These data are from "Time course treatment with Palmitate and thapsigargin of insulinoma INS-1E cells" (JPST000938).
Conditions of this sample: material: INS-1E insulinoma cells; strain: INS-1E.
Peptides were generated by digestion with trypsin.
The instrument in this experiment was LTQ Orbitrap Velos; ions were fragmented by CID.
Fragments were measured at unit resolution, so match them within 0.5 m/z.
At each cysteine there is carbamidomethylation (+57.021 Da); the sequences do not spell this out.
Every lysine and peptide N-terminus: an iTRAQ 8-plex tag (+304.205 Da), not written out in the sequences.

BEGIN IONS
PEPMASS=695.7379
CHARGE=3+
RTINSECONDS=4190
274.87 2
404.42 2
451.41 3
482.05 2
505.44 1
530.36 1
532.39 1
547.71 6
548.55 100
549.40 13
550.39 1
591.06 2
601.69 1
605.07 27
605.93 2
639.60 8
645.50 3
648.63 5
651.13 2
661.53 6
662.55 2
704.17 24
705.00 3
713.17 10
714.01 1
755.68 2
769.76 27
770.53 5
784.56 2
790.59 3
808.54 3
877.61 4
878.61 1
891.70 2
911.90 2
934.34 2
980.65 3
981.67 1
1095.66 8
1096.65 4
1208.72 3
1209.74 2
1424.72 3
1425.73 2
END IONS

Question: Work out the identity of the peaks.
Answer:
- 451.41: y1
- 661.53: y3
- 877.61: y5
- 532.39: b2
- 645.50: b3
- 808.54: b4
- 980.65: b6
- 1095.66: b7
- 1208.72: b8
- 605.07: b8++
- 648.63: b9++
- 1424.72: b10
- 713.17: b10++
- 769.76: b11++
- 704.17: b10-H2O++
- 548.55: b7++ or y2
- 639.60: y9++ or b9-H2O++
- 662.55: y3 isotope
- 878.61: y5 isotope
- 981.67: b6 isotope
- 1096.65: b7 isotope
- 1209.74: b8 isotope
- 1425.73: b10 isotope

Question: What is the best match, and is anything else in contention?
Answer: VQIYTADISEIPK
Match probability: 0.99
Other possibilities: none

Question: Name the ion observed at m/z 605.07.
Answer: The peak at m/z 605.07 is b8++: the first 8 residues (VQIYTADI), charge 2+.